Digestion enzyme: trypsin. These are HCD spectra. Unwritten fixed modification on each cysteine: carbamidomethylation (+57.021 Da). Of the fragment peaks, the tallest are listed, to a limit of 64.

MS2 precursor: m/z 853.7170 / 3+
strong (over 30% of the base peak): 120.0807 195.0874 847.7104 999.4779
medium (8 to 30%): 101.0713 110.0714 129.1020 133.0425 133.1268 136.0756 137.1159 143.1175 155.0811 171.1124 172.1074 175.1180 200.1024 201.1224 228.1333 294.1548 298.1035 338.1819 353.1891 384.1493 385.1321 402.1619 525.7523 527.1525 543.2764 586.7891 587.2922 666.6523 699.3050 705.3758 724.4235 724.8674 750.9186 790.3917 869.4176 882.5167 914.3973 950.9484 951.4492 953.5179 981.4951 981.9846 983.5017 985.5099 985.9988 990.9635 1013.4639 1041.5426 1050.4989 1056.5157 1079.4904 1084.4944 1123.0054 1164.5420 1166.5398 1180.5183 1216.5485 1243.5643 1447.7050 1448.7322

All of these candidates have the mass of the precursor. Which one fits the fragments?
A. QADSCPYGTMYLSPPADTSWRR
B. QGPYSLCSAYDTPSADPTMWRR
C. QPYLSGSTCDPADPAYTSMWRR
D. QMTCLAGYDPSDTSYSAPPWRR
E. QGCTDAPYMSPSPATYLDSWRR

The answer is A, QADSCPYGTMYLSPPADTSWRR.

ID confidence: high, 99%
Fragment assignments:
101.0713: a1
133.0425: immonium C(cam)
136.0756: immonium Y
172.1074: a2
175.1180: y1
200.1024: b2
201.1224: internal LS
294.1548: y4-NH3++
298.1035: b3-NH3
353.1891: y5++
384.1493: b4-H2O
385.1321: b4-NH3
402.1619: b4
543.2764: y9++
586.7891: y10++
587.2922: y10++ M+1
705.3758: y5
724.8674: y12++
790.3917: y13++
847.7104: precursor-H2O+++
869.4176: y15++
950.9484: y16++
951.4492: y16++ M+1
990.9635: y17-NH3++
999.4779: y17++
1079.4904: y18++
1123.0054: y19++
1180.5183: y20++
1448.7322: y12